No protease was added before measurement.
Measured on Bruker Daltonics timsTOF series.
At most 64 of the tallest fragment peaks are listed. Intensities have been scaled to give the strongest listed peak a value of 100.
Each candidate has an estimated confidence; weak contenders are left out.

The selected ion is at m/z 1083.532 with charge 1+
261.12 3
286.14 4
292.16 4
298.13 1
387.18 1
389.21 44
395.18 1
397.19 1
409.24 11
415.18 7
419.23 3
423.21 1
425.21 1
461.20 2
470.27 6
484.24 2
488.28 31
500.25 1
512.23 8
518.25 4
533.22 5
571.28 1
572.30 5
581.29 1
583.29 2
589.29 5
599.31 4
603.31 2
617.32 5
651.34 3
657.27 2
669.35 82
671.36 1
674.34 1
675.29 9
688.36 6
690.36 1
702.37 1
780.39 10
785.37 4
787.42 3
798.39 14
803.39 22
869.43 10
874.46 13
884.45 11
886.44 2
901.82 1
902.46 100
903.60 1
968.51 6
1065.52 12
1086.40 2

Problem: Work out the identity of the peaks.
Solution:
- 902.46: b8
- 669.35: y5
- 389.21: int(PYK)
- 488.28: int(PYKV)
- 803.39: b7
- 798.39: y6
- 874.46: a8
- 1065.52: p-H2O
- 884.45: b8-H2O
- 409.24: y3
- 780.39: y6-H2O
- 869.43: y7
- 675.29: b6
- 512.23: b5
- 415.18: b4
- 968.51: y8
- 572.30: y4
- 292.16: int(YK)
- 518.25: int(EPYK)
- 785.37: b7-H2O
- 286.14: b3
- 261.12: int(PY)
- 657.27: b6-H2O
- 461.20: int(AEPY)
- 387.18: a4
- 298.13: int(AEP)

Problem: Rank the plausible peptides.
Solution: DVAEPYKVY
Chance of being right: 99%

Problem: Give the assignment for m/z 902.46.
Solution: m/z 902.46 is b8: the first 8 residues (DVAEPYKV), charge 1+.

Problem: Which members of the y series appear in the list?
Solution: y3, y4, y5, y6, y7 and y8.

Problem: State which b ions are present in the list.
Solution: b3, b4, b5, b6, b7 and b8.

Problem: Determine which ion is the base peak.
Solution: The peak at m/z 902.46 is b8: the first 8 residues (DVAEPYKV), charge 1+.